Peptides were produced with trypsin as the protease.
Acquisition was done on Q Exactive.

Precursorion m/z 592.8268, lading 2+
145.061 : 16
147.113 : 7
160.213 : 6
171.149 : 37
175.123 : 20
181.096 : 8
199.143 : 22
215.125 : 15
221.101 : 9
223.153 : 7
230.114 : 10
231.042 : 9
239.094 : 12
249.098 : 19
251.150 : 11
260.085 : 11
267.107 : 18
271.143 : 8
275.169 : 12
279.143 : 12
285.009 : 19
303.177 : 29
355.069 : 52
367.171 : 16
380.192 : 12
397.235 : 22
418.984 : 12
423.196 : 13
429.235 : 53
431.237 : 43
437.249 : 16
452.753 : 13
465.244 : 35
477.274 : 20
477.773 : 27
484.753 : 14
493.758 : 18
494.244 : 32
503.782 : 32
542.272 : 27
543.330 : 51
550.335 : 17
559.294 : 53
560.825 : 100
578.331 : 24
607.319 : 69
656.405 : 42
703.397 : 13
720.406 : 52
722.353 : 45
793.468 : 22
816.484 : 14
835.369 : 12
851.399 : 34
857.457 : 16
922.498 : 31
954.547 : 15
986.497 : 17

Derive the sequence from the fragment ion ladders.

Precursor m/z 592.8268, charge 2+, neutral mass 1183.639 Da.

We read the y series from the C-terminus, starting from water plus a proton (19.018):
y? 423.196: +404.178 = residues left unassigned
y? 494.244: +71.048 = A
y? 607.319: +113.075 = L/I
y? 720.406: +113.087 = L/I
y? 857.457: +137.051 = H
y? 986.497: +129.040 = E
How far from the last y ion to MH+? 198.15 = maybe V + V

The b ladder begins at 1.007 (a proton) and is read from the N-terminus:
b2 199.143: +198.136 = maybe V + V
b4 465.244: +266.101 = a gap that could be E + H
b5 578.331: +113.087 = L/I

What the steps support is [198.136]EHLLA[404.178]; they leave the rest open. Leu and Ile weigh the same, so both are written L.

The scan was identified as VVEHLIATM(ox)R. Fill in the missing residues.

The gap of 198.136 is VV, calculated 198.137.
The gap of 404.178 is TM(ox)R, calculated 404.184.
Total: 1183.638 Da calculated, 1183.639 Da from the precursor.

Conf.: 99%
Peak labels: [(423.196, "y3"), (494.244, "y4"), (607.319, "y5"), (720.406, "y6"), (857.457, "y7"), (429.235, "y7 2+"), (986.497, "y8"), (493.758, "y8 2+"), (199.143, "b2"), (465.244, "b4"), (578.331, "b5"), (656.405, "y6-CH4SO"), (793.468, "y7-CH4SO"), (397.235, "y7-CH4SO 2+"), (484.753, "y8-H2O 2+"), (171.149, "a2"), (437.249, "a4"), (550.335, "a5"), (560.825, "p-CH4SO 2+"), (380.192, "internal EHL")]
Probably co-isolated: TQHLVSLEGAK [z=2] - y1 147.113, b2 230.114, y3 275.169, b3 367.171, y7 703.397, y8 816.484